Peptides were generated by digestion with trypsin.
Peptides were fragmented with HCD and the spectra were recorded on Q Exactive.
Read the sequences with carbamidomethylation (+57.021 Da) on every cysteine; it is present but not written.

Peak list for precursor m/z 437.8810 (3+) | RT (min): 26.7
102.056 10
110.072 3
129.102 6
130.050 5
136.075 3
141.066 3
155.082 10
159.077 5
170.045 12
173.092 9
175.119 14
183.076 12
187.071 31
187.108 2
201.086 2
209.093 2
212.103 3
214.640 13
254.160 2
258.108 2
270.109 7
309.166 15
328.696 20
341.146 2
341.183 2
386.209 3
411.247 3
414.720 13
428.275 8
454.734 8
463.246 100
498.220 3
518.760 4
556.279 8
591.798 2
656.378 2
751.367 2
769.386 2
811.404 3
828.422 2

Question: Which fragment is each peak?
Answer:
ion	m/z
y8 2+	463.246
int(GE)	187.071
y5 2+	328.696
y1	175.119
y7 2+	414.720
y3 2+	214.640
b2-H2O	183.076
int(PG)	155.082
a1	102.056
a2	173.092
y10 2+	556.279
y8-NH3 2+	454.734
y3	428.275
int(PGD)	270.109
int(GE-CO)	159.077
y9-H2O 2+	518.760
int(PGDVE)	498.220
y3-NH3	411.247
y7-NH3	811.404
y6 2+	386.209
b3	258.108
int(PR)	254.160
y5	656.378
b2	201.086
int(GEPG)	341.146
y11 2+	591.798

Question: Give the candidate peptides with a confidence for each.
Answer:
1) EAGEPGDVEPRR, 99%

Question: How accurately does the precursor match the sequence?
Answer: Expected m/z 437.8811; deviation -0.2 ppm.

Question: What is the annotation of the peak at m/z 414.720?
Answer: mz=414.720; ion=y7 2+; description=the last 7 residues (GDVEPRR), charge 2+